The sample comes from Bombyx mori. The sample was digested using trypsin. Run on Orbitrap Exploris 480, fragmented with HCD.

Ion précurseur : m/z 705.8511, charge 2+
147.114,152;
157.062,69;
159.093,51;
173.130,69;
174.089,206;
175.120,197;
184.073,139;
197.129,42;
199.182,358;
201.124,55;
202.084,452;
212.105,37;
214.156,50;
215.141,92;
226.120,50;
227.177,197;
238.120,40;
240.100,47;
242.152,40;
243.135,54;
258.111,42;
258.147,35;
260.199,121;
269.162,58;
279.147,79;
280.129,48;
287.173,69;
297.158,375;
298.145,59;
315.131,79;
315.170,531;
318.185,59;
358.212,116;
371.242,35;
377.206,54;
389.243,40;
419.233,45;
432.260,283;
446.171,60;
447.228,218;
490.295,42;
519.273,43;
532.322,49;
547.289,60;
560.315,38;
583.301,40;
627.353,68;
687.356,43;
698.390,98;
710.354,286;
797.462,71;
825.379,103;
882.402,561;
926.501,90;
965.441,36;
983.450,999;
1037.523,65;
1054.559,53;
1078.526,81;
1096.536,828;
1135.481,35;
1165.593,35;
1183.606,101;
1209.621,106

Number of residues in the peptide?
13 amino acid residues.

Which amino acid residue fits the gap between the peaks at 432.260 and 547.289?
For a gap of 115.029, the match is aspartate (D), with residue mass 115.027.

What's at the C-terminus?
Arginine [R].

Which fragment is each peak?
mz,ion
175.120,y1 +R
432.260,y4 +SAV
547.289,y5 +D
710.354,y6 +Y
825.379,y7 +D
882.402,y8 +G
983.450,y9 +T
1096.536,y10 +L
1209.621,y11 +I
202.084,b2 +NS
315.170,b3 +I
965.441,y9-H2O
1078.526,y10-H2O
184.073,b2-H2O
297.158,b3-H2O
298.145,b3-NH3
174.089,a2
287.173,a3
173.130,int. SI-CO
197.129,int. LT-H2O
199.182,int. IL-CO
201.124,int. SI
215.141,int. LT
227.177,int. IL
258.147,int. SAV

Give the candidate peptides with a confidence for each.
NSILTGDYDSAVR
Confidence: high, 99%

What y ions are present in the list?
y1, y4, y5, y6, y7, y8, y9, y10 and y11.

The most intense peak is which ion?
The signal at m/z 983.450 is annotated y9: the last 9 residues (TGDYDSAVR), charge 1+.

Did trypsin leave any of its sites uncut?
No missed cleavages.